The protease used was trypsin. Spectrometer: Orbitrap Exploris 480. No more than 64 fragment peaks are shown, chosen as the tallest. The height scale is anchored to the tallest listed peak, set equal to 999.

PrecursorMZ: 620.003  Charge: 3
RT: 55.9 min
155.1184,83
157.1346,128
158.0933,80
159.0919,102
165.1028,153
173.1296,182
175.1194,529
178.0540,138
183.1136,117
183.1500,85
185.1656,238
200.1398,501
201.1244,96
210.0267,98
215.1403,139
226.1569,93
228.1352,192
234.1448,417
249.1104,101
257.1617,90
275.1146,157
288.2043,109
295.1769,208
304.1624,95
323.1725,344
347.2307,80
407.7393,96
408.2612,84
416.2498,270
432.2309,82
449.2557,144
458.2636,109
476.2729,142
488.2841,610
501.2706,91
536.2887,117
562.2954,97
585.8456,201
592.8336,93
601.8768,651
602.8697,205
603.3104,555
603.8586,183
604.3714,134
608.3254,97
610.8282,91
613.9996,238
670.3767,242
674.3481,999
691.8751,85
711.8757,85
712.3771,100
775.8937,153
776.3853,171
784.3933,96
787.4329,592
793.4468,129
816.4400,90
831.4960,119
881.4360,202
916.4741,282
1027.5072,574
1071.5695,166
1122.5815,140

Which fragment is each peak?
y1 at 175.1194, y2 at 304.1624, y4 at 488.2841, y5 at 603.3104, y6 at 674.3481, y7 at 787.4329, y8 at 916.4741, b2 at 228.1352, b9 at 1071.5695, b9²⁺ at 536.2887, b10²⁺ at 592.8336, y1-NH3 at 158.0933, y9-H2O at 1027.5072, b13-H2O²⁺ at 712.3771, a2 at 200.1398, prec-H2O³⁺ at 613.9996, internal IS-CO at 173.1296, internal IS-H2O at 183.1136, internal IS at 201.1244, internal KEIS at 458.2636

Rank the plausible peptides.
NLKEISKEEIADALER (0.99)